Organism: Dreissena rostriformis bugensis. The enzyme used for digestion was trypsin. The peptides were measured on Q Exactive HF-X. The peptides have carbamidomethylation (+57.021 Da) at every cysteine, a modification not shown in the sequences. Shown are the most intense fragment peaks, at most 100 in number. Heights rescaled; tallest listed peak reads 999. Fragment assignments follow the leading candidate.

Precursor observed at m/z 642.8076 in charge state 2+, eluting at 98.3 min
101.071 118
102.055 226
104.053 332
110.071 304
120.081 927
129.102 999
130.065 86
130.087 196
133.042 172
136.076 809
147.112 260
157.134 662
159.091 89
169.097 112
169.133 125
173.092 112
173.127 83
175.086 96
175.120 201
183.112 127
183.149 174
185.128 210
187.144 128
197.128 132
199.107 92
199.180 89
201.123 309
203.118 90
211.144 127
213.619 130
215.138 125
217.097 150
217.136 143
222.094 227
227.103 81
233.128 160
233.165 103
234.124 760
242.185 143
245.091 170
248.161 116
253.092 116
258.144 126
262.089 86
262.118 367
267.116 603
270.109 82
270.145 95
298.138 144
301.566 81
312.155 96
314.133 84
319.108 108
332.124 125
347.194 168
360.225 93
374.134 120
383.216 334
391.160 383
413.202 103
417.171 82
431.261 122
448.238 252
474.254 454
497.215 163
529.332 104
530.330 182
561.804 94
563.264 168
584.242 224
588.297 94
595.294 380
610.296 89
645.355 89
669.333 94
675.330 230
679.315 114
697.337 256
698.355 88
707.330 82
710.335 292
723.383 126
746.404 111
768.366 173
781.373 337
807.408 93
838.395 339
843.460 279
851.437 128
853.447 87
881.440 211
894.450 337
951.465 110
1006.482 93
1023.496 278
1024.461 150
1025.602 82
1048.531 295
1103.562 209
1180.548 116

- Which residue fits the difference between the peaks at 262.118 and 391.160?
  Measured gap 129.042 versus residue mass 129.043: a match to glutamate (E).

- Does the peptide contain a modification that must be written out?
  None to report.

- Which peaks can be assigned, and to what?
  y1 = 147.112 | y3 = 347.194 | y4 = 448.238 | y5 = 563.264 | y6 = 710.335 | y7 = 781.373 | y8 = 894.450 | y9 = 1023.496 | b2 = 262.118 | b3 = 391.160 | y1-H2O = 129.102 | y1-NH3 = 130.087 | y2-H2O = 258.144 | b2-NH3 = 245.091 | b3-NH3 = 374.134 | a2 = 234.124 | immonium E = 102.055 | immonium F = 120.081

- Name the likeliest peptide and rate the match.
  - NFELAFDTAEK	99%

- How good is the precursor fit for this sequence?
  The expected m/z is 642.8090, making the error -2.1 ppm.

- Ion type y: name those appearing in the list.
  y1, y3, y4, y5, y6, y7, y8 and y9.